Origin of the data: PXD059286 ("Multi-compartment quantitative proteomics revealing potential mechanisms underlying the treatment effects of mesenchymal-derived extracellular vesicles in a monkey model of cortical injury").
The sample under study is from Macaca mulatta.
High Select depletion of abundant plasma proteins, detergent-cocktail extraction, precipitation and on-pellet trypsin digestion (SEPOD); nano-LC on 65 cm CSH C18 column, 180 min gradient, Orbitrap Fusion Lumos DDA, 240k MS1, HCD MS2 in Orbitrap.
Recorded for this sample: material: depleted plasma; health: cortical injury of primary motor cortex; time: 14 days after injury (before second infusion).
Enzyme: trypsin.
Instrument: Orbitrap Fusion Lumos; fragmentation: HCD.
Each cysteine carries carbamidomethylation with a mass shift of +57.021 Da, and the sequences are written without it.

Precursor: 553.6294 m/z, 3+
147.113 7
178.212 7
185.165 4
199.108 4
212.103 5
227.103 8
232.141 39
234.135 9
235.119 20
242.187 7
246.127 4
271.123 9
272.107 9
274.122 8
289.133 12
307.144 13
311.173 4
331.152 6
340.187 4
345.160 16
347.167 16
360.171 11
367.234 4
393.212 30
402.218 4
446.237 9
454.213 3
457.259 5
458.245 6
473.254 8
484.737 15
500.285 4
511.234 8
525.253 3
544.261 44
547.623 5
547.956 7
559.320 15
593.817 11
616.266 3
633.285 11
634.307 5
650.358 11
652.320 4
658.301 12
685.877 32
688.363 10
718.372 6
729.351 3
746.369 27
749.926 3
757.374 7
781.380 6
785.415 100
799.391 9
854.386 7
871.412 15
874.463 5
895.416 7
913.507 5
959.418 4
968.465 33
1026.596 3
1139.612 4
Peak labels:
- y2 +GR, 232.141
- y3 +N[Deamidated], 347.167
- y4 +V, 446.237
- y5 +L, 559.320
- y6 +E, 688.363
- y7 +P, 785.415
- y7²⁺, 393.212
- y8 +K, 913.507
- y8²⁺, 457.259
- y9 +L, 1026.596
- y10²⁺ +C, 593.817
- y11²⁺ +L, 650.358
- y12²⁺ +A, 685.877
- y13²⁺ +K, 749.926
- y13³⁺, 500.285
- b2 +CK, 289.133
- b3 +A, 360.171
- b4 +L, 473.254
- b5 +C, 633.285
- b6 +L, 746.369
- b7 +K, 874.463
- b2-H2O, 271.123
- b2-NH3, 272.107
- a6, 718.372
- parent-H2O³⁺, 547.623
- parent-NH3³⁺, 547.956
- internal-PE-CO, 199.108
- internal-PE, 227.103
- internal-LK, 242.187
- internal-LC-CO, 246.127
- internal-LC, 274.122
- internal-PEL, 340.187
- internal-ALC, 345.160
- internal-CLK, 402.218
- internal-ALCL, 458.245
Rank 1: CKALCLKPELVN[Deamidated]GR, about even or CKALCLKPEIVN[Deamidated]GR, about even